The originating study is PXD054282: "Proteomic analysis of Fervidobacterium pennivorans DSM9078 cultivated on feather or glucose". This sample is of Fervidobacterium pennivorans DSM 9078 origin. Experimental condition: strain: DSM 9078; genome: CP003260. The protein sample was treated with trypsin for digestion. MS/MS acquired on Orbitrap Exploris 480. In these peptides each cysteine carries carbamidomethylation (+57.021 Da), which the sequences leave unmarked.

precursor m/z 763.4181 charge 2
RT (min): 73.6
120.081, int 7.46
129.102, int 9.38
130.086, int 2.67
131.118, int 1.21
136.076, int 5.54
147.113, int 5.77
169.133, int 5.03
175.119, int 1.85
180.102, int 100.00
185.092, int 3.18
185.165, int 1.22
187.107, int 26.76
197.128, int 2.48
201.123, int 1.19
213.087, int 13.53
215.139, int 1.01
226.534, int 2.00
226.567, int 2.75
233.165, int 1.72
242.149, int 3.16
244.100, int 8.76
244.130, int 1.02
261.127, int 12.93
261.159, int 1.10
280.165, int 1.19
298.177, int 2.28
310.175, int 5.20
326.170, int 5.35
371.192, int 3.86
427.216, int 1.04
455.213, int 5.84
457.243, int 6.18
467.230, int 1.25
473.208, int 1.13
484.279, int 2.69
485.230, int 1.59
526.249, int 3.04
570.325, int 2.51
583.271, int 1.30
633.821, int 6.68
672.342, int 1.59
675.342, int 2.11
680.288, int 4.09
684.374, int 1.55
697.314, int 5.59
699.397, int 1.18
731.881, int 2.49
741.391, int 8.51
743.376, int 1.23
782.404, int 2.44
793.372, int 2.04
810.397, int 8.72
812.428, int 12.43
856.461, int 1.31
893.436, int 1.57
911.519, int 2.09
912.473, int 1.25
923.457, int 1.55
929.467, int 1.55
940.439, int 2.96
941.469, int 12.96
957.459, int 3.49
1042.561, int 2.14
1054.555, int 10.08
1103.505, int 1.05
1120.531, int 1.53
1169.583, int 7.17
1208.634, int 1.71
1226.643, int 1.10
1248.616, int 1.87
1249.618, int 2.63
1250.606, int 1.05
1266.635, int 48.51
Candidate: IQEIIAKDMPSIPA
ID confidence: fair
Explained peaks: y2 +PA at 187.11 | y9 at 929.47 | b2 +IQ at 242.15 | b3 +E at 371.19 | b4 +I at 484.28 | b8 at 911.52 | b9 +M at 1042.56 | b11 +PS at 1226.64 | b11-H2O at 1208.63